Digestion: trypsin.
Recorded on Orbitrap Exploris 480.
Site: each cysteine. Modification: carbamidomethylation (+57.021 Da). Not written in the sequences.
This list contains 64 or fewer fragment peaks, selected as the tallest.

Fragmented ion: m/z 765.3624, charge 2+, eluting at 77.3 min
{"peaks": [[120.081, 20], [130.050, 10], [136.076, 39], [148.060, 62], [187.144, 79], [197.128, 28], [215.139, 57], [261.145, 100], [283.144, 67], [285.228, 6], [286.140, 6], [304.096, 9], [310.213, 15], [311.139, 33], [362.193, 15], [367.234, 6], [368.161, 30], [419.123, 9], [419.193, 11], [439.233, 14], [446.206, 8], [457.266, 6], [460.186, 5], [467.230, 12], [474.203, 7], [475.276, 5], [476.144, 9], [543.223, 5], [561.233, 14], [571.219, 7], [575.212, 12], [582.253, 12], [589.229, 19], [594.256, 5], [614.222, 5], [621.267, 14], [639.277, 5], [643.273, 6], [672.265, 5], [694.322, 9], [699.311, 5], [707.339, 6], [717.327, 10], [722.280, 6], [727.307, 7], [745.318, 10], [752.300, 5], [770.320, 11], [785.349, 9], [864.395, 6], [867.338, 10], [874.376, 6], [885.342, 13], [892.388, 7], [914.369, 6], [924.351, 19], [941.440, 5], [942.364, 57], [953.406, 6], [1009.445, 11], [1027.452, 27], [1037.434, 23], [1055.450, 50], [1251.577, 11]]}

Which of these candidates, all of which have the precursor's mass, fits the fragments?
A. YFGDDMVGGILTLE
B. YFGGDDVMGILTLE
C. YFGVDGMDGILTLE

C

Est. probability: 99%
Peak annotations: y1 = 148.060, y2 = 261.145, y3 = 362.193, y4 = 475.276, b2 = 311.139, b3 = 368.161, b4 = 467.230, b5 = 582.253, b6 = 639.277, b7 = 770.320, b8 = 885.342, b9 = 942.364, b10 = 1055.450, y1-H2O = 130.050, y4-H2O = 457.266, b6-H2O = 621.267, b7-H2O = 752.300, b8-H2O = 867.338, b9-H2O = 924.351, b10-H2O = 1037.434, b12-H2O = 1251.577, a2 = 283.144, a4 = 439.233, a9 = 914.369, a10 = 1027.452, internal-LT-CO = 187.144, internal-LT-H2O = 197.128, internal-LT = 215.139, internal-DGI = 286.140, internal-DGM = 304.096, internal-DGMD = 419.123, internal-FGVD = 419.193, imm. F = 120.081, imm. Y = 136.076